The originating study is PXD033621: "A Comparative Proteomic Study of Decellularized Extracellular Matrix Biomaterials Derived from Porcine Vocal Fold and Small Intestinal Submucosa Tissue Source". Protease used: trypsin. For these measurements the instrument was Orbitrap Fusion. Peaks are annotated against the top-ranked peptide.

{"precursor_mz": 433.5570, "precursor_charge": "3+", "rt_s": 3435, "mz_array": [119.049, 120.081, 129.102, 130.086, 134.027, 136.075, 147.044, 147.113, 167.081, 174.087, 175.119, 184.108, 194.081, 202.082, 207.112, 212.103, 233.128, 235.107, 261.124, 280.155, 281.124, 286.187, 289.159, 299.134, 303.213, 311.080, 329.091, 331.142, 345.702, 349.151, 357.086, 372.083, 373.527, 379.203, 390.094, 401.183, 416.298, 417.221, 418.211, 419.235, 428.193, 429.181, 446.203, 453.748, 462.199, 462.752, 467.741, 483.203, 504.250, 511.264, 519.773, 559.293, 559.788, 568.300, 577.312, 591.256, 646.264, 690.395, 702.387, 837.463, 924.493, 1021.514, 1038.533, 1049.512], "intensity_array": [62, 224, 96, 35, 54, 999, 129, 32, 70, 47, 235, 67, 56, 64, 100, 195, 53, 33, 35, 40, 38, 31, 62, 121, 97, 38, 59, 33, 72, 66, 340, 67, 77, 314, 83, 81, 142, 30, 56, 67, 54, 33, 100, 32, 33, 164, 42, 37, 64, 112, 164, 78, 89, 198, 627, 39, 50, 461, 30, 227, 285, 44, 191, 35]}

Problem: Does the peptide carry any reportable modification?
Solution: Yes, the peptide has carboxymethylation on C7.

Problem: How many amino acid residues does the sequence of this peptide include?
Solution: Residues: 10.

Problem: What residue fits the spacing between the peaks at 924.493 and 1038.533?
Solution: The residue matching the gap of 114.040 is asparagine (N), residue mass 114.043.

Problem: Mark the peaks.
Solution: 175.119 (y1 +R), 303.213 (y2 +K), 416.298 (y3 +L), 577.312 (y4 +C(+58.01)), 289.159 (y4²⁺), 690.395 (y5 +I), 345.702 (y5²⁺), 837.463 (y6 +F), 419.235 (y6²⁺), 924.493 (y7 +S), 462.752 (y7²⁺), 1038.533 (y8 +N), 519.773 (y8²⁺), 568.300 (y9²⁺ +P), 379.203 (y9³⁺), 261.124 (b2 +YP), 462.199 (b4 +NS), 286.187 (y2-NH3), 453.748 (y7-H2O²⁺), 1021.514 (y8-NH3), 511.264 (y8-NH3²⁺), 559.293 (y9-H2O²⁺), 559.788 (y9-NH3²⁺), 591.256 (b5-H2O), 233.128 (a2), 174.087 (int NS-CO), 184.108 (int PN-CO), 202.082 (int NS), 207.112 (int SF-CO), 212.103 (int PN), 235.107 (int SF), 281.124 (int PNS-H2O), 299.134 (int PNS), 331.142 (int NSF-H2O), 349.151 (int NSF), 446.203 (int PNSF), 120.081 (imm. F), 136.075 (imm. Y)

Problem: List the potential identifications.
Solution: YPNSFIC(+58.01)LKR, confident, 99%